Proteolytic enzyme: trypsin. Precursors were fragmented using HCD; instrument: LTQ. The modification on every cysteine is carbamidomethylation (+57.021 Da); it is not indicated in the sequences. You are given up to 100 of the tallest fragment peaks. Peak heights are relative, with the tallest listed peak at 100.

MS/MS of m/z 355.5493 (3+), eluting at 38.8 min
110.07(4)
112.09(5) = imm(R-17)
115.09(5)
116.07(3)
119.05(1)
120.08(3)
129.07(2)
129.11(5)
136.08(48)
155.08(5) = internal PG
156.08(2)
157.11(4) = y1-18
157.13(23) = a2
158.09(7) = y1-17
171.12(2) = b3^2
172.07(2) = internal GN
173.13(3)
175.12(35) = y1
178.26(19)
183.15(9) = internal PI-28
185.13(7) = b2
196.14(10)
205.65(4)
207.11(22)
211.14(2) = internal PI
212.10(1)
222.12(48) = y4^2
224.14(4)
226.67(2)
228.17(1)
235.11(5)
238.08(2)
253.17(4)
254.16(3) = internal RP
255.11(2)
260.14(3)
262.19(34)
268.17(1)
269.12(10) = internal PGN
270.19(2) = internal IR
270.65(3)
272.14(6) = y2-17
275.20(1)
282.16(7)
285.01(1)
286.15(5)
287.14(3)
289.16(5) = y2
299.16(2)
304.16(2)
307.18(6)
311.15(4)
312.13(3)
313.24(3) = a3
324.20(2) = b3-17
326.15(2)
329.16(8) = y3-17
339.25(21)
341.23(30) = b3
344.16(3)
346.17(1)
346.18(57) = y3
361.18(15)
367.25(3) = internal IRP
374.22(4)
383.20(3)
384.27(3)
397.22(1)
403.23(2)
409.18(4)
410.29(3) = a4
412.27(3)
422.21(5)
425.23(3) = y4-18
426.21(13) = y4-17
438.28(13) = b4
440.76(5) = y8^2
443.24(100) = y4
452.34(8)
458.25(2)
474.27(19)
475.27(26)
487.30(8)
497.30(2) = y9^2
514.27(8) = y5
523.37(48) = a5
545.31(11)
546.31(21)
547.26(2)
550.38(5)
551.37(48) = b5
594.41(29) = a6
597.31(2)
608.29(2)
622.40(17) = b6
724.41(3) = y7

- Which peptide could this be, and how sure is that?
  AIRPIAPGNR (confidence 99%)

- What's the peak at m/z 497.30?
  The ion y9^2 accounts for m/z 497.30: the last 9 residues (IRPIAPGNR), charge 2+.

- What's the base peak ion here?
  m/z 443.24 is assigned as y4, that is, the last 4 residues (PGNR), charge 1+.